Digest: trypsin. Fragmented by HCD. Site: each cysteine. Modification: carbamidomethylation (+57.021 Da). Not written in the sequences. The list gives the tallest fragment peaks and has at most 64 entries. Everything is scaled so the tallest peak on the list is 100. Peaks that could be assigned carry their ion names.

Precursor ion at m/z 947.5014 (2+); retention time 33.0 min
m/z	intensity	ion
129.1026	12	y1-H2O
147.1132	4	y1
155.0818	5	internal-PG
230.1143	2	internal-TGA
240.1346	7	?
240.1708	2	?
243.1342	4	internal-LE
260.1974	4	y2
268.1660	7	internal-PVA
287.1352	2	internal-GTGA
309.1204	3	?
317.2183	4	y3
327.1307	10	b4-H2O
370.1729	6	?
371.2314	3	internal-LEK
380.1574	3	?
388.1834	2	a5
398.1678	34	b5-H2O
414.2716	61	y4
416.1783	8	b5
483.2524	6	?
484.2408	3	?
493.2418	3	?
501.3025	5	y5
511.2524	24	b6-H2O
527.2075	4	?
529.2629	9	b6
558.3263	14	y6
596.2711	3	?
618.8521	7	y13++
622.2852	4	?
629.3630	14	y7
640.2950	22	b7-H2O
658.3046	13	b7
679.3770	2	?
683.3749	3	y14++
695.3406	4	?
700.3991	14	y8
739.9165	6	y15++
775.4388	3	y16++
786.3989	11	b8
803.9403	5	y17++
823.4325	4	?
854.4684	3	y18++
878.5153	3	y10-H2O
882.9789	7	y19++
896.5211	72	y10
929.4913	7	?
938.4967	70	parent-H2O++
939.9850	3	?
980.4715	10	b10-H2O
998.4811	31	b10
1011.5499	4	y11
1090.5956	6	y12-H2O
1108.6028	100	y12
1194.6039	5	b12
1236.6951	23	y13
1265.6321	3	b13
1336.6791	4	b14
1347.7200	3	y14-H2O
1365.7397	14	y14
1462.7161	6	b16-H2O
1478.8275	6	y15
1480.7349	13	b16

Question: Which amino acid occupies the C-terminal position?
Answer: Lysine (K).

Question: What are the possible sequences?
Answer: EGTGALEKPDPVAAGSPGLK - almost certain, 99%

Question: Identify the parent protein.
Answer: Zinc finger protein 764 (ZNF764, Q96H86), residues 116 to 135; number of other genes with the same peptide: 1.

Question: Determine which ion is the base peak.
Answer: m/z 1108.6028 corresponds to y12, i.e. the last 12 residues (PDPVAAGSPGLK), charge 1+.

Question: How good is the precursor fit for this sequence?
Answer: The calculated m/z equals 947.4995; accordingly, the error equals +2.1 ppm.